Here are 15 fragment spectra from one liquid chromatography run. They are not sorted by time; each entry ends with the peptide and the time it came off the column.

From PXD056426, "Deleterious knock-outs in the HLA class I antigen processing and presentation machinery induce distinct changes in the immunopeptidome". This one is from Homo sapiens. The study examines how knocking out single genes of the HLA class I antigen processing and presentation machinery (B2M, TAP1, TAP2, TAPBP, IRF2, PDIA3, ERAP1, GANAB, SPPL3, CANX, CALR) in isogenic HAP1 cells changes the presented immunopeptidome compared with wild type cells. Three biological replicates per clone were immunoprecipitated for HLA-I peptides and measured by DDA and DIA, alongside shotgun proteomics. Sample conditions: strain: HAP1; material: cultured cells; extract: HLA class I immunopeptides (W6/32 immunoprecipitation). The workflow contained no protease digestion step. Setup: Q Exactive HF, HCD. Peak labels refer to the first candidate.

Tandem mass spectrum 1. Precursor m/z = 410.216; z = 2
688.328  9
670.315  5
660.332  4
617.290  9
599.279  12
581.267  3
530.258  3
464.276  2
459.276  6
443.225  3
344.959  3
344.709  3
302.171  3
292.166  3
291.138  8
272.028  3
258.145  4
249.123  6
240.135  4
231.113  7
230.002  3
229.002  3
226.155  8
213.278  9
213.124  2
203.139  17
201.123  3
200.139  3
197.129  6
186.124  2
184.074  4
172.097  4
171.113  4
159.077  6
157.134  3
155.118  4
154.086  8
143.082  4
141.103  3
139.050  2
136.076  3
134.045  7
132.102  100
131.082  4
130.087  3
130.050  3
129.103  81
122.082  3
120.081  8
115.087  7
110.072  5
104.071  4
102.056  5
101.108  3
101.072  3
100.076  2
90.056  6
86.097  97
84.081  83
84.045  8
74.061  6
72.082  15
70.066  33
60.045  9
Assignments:
ion	m/z
y1	132.102
y2	203.139
b2	258.145
b5	443.225
b6	530.258
b7	617.290
b8	688.328
b2-18	240.135
b7-18	599.279
b8-18	670.315
a1	101.108
a8	660.332
imm S	60.045
imm E-18	84.045
imm K-17	84.081
imm L/I	86.097
imm E	102.056
Likeliest peptide: KEGAGSSAL
ID confidence: secure
tR = 21.7 min

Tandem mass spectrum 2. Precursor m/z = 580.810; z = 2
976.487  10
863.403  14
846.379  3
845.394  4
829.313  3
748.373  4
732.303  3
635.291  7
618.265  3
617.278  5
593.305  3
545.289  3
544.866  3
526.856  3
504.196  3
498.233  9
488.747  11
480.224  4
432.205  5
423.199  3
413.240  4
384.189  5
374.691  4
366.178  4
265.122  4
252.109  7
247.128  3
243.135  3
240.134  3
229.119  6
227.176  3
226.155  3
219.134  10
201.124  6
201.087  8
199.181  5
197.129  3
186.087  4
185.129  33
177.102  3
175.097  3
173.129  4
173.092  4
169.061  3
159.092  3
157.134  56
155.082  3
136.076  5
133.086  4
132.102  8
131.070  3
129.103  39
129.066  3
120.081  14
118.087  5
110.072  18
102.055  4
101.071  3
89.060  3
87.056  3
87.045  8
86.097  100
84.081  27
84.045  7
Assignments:
ion	m/z
y1	132.102
y2	247.128
y3	384.189
y4	498.233
y5	635.291
y6	748.373
y6^2	374.691
y7	863.403
y7^2	432.205
y8	976.487
y8^2	488.747
y9^2	545.289
b2	185.129
b4	413.240
y2-18	229.119
y3-18	366.178
y4-18	480.224
y5-18	617.278
y5-17	618.265
y7-18	845.394
y7-17	846.379
y7-18^2	423.199
a2	157.134
LI-28 internal	199.181
LI internal	227.176
HN internal	252.109
HNHD internal	504.196
imm L/I	86.097
imm N	87.056
imm H	110.072
Likeliest peptide: ALIDLHNHDL
ID confidence: secure
tR = 71.6 min

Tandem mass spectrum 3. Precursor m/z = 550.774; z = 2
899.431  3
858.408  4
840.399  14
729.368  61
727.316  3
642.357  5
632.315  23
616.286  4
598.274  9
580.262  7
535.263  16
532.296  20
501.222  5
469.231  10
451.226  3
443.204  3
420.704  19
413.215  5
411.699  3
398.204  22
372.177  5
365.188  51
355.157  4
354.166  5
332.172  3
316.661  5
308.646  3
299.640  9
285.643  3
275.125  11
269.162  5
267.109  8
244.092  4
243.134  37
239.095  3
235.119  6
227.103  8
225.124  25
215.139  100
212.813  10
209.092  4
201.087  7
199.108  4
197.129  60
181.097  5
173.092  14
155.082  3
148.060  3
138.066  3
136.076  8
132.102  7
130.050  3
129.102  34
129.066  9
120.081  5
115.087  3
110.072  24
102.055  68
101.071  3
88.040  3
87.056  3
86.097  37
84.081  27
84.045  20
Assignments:
ion	m/z
y1	132.102
y3	398.204
y4	535.263
y5	632.315
y5^2	316.661
y6	729.368
y6^2	365.188
y7	858.408
b2	243.134
b3	372.177
b4	469.231
b7	840.399
b7^2	420.704
b2-18	225.124
b3-18	354.166
b7-18^2	411.699
a1	102.055
a2	215.139
EP-28 internal	199.108
EP-18 internal	209.092
EP internal	227.103
PH internal	235.119
HE internal	267.109
HH internal	275.125
PPH internal	332.172
PHHE internal	501.222
PPHHE internal	598.274
imm E-18	84.045
imm L/I	86.097
imm H	110.072
Likeliest peptide: EIEPPHHEL
ID confidence: secure
tR = 46.3 min

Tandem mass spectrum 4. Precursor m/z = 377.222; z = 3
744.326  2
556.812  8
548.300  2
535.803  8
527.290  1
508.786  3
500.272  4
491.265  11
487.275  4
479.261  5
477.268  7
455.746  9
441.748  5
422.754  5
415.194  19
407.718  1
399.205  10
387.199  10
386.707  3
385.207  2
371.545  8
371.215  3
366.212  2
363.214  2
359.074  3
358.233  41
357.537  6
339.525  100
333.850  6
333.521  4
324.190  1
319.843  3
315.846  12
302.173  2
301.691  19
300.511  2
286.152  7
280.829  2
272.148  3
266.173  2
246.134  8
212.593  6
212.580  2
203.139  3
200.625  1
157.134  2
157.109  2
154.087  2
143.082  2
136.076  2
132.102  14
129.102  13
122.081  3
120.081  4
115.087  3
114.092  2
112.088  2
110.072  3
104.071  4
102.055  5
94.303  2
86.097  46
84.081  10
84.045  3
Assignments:
ion	m/z
y1	132.102
y2	203.139
y6^2	358.233
y7^2	422.754
y8^2	487.275
b2	286.152
b3	415.194
b6^2	407.718
y1-18	114.092
b6-17^2	399.205
b7-17^2	455.746
b8-17^2	491.265
a3	387.199
parent-18^3	371.215
parent-17^3	371.545
imm E-18	84.045
imm L/I	86.097
imm E	102.055
imm R-17	112.088
Likeliest peptide: REESRRLAL
ID confidence: secure
tR = 31.0 min

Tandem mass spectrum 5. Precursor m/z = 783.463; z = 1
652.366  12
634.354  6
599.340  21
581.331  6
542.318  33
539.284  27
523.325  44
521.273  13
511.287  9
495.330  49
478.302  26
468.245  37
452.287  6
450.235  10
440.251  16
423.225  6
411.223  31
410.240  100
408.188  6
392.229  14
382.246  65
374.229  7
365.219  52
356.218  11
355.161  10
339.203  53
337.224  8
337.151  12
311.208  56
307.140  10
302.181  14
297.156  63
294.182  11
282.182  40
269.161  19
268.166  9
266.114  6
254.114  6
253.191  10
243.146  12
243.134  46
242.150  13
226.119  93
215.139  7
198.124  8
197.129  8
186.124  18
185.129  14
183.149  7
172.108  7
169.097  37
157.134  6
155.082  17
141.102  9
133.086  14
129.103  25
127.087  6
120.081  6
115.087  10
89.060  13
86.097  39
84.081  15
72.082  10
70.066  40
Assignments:
ion	m/z
y3	374.229
y5	542.318
y6	599.340
b2	185.129
b3	242.150
b4	339.203
b5	410.240
b6	523.325
b7	652.366
y2-18	243.134
y3-18	356.218
y6-18	581.331
b5-18	392.229
b7-18	634.354
a2	157.134
a4	311.208
a5	382.246
a6	495.330
AGP internal	226.119
PAL internal	282.182
AGPA internal	297.156
PALE internal	411.223
imm P	70.066
imm L/I	86.097
Likeliest peptide: LAGPALEL
ID confidence: secure
tR = 98.1 min

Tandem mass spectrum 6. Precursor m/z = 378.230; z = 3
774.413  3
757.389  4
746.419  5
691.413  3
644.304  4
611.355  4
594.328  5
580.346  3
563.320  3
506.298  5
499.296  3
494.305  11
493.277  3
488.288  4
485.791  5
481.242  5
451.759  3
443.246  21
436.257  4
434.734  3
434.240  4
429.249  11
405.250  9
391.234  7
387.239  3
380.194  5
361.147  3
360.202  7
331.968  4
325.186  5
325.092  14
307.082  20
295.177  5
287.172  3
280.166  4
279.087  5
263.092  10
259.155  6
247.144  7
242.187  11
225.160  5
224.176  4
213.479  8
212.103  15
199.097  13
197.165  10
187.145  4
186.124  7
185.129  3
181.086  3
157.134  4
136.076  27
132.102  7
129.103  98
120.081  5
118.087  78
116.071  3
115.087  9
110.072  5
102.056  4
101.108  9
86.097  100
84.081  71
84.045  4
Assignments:
ion	m/z
y1	118.087
b2	242.187
b3	405.250
b4	506.298
b5	563.320
b6	691.413
b8^2	451.759
b2-18	224.176
b2-17	225.160
b3-18	387.239
b4-18	488.288
b8-17^2	443.246
b9-18^2	499.296
a1	101.108
TGK internal	287.172
PNL internal	325.186
imm K-17	84.081
imm L/I	86.097
imm Y	136.076
Likeliest peptide: KLYTGKPNLV
ID confidence: secure
tR = 50.8 min

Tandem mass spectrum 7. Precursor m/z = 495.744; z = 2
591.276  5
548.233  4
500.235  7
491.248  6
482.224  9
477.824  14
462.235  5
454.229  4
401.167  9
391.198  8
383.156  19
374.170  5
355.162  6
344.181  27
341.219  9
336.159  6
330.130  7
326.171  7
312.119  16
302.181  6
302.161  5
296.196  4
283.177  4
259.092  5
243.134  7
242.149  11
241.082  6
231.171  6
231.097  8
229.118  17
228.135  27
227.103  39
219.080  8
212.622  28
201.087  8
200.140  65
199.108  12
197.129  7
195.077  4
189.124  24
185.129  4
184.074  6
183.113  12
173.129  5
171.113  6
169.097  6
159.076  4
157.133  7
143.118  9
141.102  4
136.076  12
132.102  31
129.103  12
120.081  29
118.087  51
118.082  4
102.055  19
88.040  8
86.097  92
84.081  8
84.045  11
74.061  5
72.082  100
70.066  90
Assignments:
ion	m/z
y1	118.087
y3	344.181
y4	491.248
b2	259.092
b3	330.130
b4	401.167
b5	500.235
y2-18	229.118
y3-18	326.171
b2-18	241.082
b3-18	312.119
b4-18	383.156
b5-18	482.224
a1	102.055
a2	231.097
AV-28 internal	143.118
AV internal	171.113
PE-28 internal	199.108
EA internal	201.087
PE internal	227.103
AAV internal	242.149
FPE internal	374.170
imm P	70.066
imm V	72.082
imm E-18	84.045
imm F	120.081
Likeliest peptide: EEAAVFPEV
ID confidence: secure
tR = 94.2 min

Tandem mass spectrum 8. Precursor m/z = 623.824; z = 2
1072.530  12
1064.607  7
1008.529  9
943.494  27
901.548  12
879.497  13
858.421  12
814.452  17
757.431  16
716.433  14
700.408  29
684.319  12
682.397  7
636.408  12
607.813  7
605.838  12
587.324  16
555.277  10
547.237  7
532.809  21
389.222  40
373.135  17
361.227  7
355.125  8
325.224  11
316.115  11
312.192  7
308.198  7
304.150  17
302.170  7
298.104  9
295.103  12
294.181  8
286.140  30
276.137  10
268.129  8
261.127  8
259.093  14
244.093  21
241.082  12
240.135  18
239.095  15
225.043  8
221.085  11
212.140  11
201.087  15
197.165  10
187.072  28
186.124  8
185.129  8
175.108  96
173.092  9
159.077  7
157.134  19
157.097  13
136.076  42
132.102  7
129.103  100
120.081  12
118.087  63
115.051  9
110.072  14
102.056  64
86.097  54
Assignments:
ion	m/z
y1	118.087
y2	175.108
y3	304.150
y6	547.237
y9	858.421
b2	276.137
b3	389.222
b5	587.324
b6	700.408
b7	757.431
b8	814.452
b9	943.494
b10	1072.530
y2-18	157.097
y3-18	286.140
b2-64	212.140
b3-64	325.224
b6-64	636.408
b6-18	682.397
b9-64	879.497
a3	361.227
GGE internal	244.093
LPT-18 internal	294.181
GEE-18 internal	298.104
LPT internal	312.192
GEE internal	316.115
GGEE internal	373.135
PTLGGE internal	555.277
imm L/I	86.097
imm E	102.056
Likeliest peptide: KM(ox)LPTLGGEEGV
ID confidence: secure
tR = 64.6 min

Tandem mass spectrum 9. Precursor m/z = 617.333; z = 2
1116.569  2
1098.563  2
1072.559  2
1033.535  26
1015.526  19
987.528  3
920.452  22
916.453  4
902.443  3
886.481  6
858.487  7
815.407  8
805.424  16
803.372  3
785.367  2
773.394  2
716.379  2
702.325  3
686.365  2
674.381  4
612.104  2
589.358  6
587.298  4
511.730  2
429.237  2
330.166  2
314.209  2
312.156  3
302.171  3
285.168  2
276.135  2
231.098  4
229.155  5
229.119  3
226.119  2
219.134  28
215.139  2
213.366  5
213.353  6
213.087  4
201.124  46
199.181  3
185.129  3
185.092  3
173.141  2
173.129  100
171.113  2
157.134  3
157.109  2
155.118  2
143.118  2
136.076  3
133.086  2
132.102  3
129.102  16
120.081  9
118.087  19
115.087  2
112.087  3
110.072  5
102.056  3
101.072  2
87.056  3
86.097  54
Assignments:
ion	m/z
y1	118.087
y2	219.134
y6	674.381
y7	805.424
y8	920.452
y9	1033.535
b2	201.124
b3	314.209
b4	429.237
b6	716.379
b7	773.394
b8	886.481
b9	1015.526
b10	1116.569
y3-18	330.166
y8-18	902.443
b10-18	1098.563
a2	173.129
a8	858.487
a9	987.528
GI-28 internal	143.118
GI internal	171.113
ET-18 internal	213.087
ID internal	229.119
ET internal	231.098
imm L/I	86.097
imm E	102.056
imm R-17	112.087
Likeliest peptide: SLIDMRGIETV
ID confidence: secure
tR = 95.5 min

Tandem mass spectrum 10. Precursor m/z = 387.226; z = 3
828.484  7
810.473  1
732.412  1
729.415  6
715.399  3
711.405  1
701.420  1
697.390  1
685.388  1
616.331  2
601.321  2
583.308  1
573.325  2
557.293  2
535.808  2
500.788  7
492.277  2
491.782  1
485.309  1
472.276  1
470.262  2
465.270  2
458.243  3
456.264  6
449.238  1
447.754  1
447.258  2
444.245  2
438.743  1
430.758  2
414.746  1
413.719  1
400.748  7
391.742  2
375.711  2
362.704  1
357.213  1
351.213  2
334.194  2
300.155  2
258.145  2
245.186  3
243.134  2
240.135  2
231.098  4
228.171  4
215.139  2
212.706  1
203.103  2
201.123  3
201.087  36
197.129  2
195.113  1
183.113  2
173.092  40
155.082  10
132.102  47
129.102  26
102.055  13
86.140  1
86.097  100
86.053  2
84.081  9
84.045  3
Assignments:
ion	m/z
y1	132.102
y2	245.186
y6	732.412
y7^2	430.758
b2	201.087
b3	300.155
b5	557.293
b6	685.388
b8^2	458.243
y9-18^2	535.808
b6-18^2	334.194
b8-18^2	449.238
a2	173.092
TE-28 internal	203.103
EL-28 internal	215.139
VK internal	228.171
TE internal	231.098
KE-18 internal	240.135
EL internal	243.134
KE internal	258.145
EVK internal	357.213
KTEL internal	472.276
VKEK internal	485.309
imm E-18	84.045
imm K-17	84.081
imm L/I	86.097
imm E	102.055
Likeliest peptide: AEVKEKTELL
ID confidence: secure
tR = 45.0 min

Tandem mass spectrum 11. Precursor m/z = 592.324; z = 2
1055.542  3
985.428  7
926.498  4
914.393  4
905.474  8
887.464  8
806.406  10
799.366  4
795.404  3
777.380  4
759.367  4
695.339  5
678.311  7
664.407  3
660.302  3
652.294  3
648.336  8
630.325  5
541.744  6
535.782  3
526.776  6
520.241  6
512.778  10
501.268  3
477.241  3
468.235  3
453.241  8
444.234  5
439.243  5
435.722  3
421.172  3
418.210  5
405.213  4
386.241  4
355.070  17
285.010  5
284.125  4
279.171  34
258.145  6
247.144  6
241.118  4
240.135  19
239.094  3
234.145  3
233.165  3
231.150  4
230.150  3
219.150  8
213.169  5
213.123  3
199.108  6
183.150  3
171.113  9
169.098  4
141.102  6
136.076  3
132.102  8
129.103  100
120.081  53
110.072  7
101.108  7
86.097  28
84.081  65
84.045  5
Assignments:
ion	m/z
y1	132.102
y2	279.171
y6	664.407
y8	926.498
y9	1055.542
b2	258.145
b3	405.213
b4	520.241
b6	678.311
b7	806.406
b8	905.474
b8^2	453.241
b9^2	526.776
b2-18	240.135
b2-17	241.118
b6-18	660.302
b8-18	887.464
b8-18^2	444.234
a1	101.108
a2	230.150
GTKV internal	386.241
FDGT internal	421.172
imm E-18	84.045
imm K-17	84.081
imm L/I	86.097
imm F	120.081
Likeliest peptide: KEFDGTKVFL
ID confidence: secure
tR = 71.8 min

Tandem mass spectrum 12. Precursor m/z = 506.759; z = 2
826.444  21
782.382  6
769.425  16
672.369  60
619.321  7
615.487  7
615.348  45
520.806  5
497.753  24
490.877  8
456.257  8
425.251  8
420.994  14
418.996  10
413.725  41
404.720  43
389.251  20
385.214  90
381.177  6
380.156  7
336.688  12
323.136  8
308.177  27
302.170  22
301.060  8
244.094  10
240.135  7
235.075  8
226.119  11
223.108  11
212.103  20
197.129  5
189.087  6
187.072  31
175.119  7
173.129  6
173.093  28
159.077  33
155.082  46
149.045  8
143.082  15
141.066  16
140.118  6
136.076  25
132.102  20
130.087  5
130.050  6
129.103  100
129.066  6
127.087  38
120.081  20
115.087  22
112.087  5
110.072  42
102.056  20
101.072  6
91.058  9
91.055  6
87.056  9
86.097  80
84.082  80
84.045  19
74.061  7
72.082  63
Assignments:
ion	m/z
y1	132.102
y3	389.251
y5	615.348
y5^2	308.177
y6	672.369
y6^2	336.688
y7	769.425
y7^2	385.214
y8	826.444
y8^2	413.725
b2	187.072
b3	244.094
y8-18^2	404.720
b4-18	323.136
b5-18	380.156
a2	159.077
parent-18^2	497.753
GP-28 internal	127.087
GP internal	155.082
GPG internal	212.103
PGPE internal	381.177
imm T	74.061
imm E-18	84.045
imm L/I	86.097
imm E	102.056
imm R-17	112.087
Likeliest peptide: GEGPGPETRL
ID confidence: secure
tR = 44.4 min

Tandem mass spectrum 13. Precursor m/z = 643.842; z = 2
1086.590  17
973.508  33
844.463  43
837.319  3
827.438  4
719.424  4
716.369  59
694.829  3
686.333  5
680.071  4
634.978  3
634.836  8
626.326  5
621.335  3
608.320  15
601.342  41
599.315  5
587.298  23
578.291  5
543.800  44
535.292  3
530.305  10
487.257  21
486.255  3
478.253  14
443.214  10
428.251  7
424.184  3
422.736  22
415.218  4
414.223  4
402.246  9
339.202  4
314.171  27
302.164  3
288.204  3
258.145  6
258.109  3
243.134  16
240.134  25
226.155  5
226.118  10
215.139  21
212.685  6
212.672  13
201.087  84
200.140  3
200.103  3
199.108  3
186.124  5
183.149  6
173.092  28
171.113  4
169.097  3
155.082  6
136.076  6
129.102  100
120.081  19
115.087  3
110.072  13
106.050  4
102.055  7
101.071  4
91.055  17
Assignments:
ion	m/z
y2	288.204
y3	402.246
y4	530.305
y5	601.342
y6	716.369
y7	844.463
y7^2	422.736
y8	973.508
y8^2	487.257
y9	1086.590
y9^2	543.800
y10^2	608.320
b2	201.087
b3	314.171
b4	443.214
b6	686.333
b10^2	578.291
y7-17	827.438
y7-17^2	414.223
y8-18^2	478.253
y10-18^2	599.315
a2	173.092
a4	415.218
parent-18^2	634.836
AQ internal	200.103
EL-28 internal	215.139
EK-18 internal	240.134
EL internal	243.134
EK internal	258.145
LEKD internal	486.255
imm Q	101.071
imm E	102.055
Likeliest peptide: AELEKDAQNRL
ID confidence: secure
tR = 39.4 min

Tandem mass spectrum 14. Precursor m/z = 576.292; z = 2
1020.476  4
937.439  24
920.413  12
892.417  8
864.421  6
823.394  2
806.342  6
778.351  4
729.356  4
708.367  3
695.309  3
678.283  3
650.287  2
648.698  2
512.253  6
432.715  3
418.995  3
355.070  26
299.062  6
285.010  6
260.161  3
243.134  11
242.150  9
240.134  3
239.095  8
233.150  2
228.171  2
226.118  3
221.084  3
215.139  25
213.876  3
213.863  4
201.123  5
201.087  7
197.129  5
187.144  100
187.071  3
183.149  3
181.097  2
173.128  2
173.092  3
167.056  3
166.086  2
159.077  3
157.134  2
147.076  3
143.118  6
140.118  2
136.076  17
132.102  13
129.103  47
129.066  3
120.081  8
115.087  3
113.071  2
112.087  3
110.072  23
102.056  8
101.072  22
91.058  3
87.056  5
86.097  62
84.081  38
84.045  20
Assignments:
ion	m/z
y1	132.102
y2	260.161
y5	708.367
y6	823.394
y7	937.439
b2	215.139
b6	729.356
b7	892.417
b8	1020.476
y2-18	242.150
y2-17	243.134
y7-17	920.413
b2-18	197.129
a2	187.144
a7	864.421
imm E-18	84.045
imm L/I	86.097
imm N	87.056
imm Q	101.072
imm E	102.056
imm R-17	112.087
imm Y	136.076
Likeliest peptide: TLNDREYQL
ID confidence: secure
tR = 57.8 min

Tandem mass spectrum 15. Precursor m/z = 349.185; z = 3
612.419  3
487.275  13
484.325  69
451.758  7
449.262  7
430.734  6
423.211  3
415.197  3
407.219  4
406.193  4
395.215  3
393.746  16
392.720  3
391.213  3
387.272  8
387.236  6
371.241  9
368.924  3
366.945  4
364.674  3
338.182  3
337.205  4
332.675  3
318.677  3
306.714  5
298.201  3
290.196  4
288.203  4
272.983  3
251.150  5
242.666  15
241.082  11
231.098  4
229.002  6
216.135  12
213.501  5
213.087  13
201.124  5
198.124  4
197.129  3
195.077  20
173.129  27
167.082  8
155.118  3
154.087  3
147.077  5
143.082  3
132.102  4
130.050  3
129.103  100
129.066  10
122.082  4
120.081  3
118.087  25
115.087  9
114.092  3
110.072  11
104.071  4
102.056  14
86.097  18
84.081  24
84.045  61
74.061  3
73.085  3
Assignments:
ion	m/z
y1	118.087
y7^2	423.211
b2	201.124
b3	338.182
b6^2	364.674
b7^2	415.197
y7-64^2	391.213
b7-18^2	406.193
a2	173.129
imm T	74.061
imm K-17	84.081
imm L/I	86.097
imm H	110.072
Likeliest peptide: SLHDM(ox)KTVV
ID confidence: secure
tR = 31.0 min